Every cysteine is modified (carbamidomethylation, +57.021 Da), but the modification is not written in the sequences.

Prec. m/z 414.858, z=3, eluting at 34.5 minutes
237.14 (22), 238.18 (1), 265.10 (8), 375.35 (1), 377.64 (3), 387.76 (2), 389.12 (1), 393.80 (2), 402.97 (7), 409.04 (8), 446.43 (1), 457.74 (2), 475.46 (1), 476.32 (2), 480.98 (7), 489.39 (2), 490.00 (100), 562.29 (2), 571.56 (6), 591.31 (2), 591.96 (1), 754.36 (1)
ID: TYSHMM[+15.9949]SLTR
Confidence in the match: 55%
Not ruled out: TYSHM[+15.9949]MSLTR, 40%
The peaks do not settle the modification site.
Observed mass: 1241.552 Da
Fragment ions (best match):
237.14 a2
265.10 b2
377.64 y6++
409.04 prec-H2O+++
476.32 y4
490.00 y8++
571.56 y9++
754.36 y6

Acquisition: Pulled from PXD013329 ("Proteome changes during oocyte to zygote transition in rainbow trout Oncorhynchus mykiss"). Sample source (organism): Oncorhynchus mykiss. Conditions of this sample: material: egg; extract: 1% SDS lysate, in-gel trypsin digest. The peptides result from digestion with trypsin. Spectra from LTQ Orbitrap Elite, fragmentation method CID. The fragment scans are low resolution (about ±0.5 m/z).